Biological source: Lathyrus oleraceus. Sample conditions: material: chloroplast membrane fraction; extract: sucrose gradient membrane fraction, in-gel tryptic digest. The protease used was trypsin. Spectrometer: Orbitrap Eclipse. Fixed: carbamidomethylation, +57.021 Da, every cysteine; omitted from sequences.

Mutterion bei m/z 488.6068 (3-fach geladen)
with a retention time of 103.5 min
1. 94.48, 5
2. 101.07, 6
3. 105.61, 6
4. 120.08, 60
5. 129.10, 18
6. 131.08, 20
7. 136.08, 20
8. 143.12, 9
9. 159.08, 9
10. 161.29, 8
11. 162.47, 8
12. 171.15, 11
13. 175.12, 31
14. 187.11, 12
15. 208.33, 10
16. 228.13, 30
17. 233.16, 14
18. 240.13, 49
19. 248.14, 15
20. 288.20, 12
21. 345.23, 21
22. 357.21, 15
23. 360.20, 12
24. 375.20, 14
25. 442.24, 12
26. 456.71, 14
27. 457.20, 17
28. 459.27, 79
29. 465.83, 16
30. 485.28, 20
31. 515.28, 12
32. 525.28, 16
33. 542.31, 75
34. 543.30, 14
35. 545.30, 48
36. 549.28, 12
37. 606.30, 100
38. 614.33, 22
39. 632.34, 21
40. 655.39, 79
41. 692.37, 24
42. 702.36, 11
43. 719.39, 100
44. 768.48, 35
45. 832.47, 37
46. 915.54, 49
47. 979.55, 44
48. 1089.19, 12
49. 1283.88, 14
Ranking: {"ASVVQFLLM(ox)NGLR": "very strong, 99%"}
Molecular formula: C65H110N18O18S
Theoretical neutral mass: 1462.7966 Da
Precursor error: +1.3 ppm
Bonds covered: 10 of 12
Measured neutral mass: 1462.799 Da
Order taken from the database: A1-S2
Marked peaks: 606.30: y(5) | 719.39: y(6) | 459.27: y(4) | 655.39: y(6)-CH4SO | 542.31: y(5)-CH4SO | 120.08: imm(F) | 240.13: b(3)-H2O | 915.54: y(8)-CH4SO | 979.55: y(8) | 832.47: y(7) | 768.48: y(7)-CH4SO | 175.12: y(1) | 228.13: internal VQ | 614.33: b(6)-H2O | 345.23: y(3) | 632.34: b(6) | 485.28: b(5) | 131.08: a(2) | 357.21: b(4) | 375.20: internal VQF | 360.20: y(6)++ | 187.11: internal SV | 288.20: y(2) | 442.24: y(4)-NH3 | 702.36: y(6)-NH3 | 159.08: b(2) | 101.07: imm(Q)